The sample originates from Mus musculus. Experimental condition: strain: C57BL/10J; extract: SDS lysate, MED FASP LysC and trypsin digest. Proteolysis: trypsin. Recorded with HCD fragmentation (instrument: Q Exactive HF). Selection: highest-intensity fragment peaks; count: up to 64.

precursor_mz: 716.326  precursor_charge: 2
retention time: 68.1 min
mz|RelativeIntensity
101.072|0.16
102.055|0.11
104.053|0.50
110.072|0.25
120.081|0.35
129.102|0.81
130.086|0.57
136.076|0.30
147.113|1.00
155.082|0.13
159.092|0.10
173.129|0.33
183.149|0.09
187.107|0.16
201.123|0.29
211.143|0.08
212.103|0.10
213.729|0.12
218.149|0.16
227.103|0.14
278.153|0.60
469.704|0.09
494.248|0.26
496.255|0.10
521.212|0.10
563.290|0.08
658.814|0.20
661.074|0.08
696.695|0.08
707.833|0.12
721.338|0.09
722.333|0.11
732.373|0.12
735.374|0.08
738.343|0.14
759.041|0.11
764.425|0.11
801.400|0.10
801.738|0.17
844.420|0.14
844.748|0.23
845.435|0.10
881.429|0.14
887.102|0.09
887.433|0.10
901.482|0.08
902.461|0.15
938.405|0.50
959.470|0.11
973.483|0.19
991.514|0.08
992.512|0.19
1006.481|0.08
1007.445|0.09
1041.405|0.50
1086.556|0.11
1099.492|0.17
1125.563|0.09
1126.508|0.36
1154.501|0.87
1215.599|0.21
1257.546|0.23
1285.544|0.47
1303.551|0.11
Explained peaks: y1+ (147.113); y2+ (278.153); y4+ (494.248); y11++ (658.814); b6+ (722.333); b8+ (938.405); b8++ (469.704); b9+ (1041.405); b9++ (521.212); b10+ (1154.501); b11+ (1285.544); y1-H2O+ (129.102); y1-NH3+ (130.086); a2+ (187.107); a10+ (1126.508); a11+ (1257.546); imm. M (104.053); imm. Y (136.076)
Best candidate: DVYRGMTDCLMK (confidence 99%)
Bonds covered: 6 of 11
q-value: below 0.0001
Taxon: Mus musculus
Measured neutral mass: 1430.637 Da
Order not fixed by the main ion series: V2-M6, T7-D8